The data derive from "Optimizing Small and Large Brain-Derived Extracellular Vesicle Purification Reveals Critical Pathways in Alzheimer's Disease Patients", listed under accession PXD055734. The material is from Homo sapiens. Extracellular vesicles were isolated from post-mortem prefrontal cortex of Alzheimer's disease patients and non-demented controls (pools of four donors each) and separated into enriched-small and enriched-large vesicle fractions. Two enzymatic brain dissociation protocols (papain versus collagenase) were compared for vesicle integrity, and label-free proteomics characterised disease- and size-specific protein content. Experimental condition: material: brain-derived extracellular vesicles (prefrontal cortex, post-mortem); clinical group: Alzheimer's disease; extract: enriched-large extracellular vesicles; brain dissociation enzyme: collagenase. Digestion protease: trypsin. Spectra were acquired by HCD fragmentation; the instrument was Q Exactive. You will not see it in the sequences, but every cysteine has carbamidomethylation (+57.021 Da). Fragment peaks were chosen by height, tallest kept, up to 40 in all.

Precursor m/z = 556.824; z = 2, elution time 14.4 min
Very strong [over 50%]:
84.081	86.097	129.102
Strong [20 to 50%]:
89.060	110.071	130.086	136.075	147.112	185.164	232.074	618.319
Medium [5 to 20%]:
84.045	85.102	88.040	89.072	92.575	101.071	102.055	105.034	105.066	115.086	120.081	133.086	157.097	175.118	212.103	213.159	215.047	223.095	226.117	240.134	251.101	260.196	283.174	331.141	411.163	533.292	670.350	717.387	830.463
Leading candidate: not identified